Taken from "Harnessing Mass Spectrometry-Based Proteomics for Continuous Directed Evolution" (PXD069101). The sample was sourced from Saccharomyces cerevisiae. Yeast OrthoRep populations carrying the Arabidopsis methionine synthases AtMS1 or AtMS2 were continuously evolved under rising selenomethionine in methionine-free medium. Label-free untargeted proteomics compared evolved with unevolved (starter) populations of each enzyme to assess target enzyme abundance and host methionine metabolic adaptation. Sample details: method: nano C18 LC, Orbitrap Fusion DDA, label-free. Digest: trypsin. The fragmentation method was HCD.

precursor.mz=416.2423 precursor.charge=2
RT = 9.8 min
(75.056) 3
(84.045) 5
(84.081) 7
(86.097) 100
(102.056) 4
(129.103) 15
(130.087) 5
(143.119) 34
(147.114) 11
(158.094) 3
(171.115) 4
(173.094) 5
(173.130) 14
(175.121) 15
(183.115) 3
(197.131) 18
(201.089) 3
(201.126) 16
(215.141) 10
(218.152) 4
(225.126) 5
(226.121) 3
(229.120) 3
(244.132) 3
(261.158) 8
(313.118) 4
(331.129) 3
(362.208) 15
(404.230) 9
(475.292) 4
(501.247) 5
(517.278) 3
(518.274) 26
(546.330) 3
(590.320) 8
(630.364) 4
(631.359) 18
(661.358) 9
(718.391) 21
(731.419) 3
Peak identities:
* 175.121 = y1
* 404.230 = y4
* 518.274 = y5
* 631.359 = y6
* 718.391 = y7
* 201.126 = b2
* 158.094 = y1-NH3
* 501.247 = y5-NH3
* 183.115 = b2-H2O
* 173.130 = a2
* 86.097 = immonium L/I
Putative peptide: LSINSAAR
Certainty: 98%
Mods: none
Error: +10.8 ppm
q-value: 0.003
Protein: Proteasome subunit beta type-6 (PRE7, P23724)
Residues: 103-110
Order not shown by the fragments: S5-A7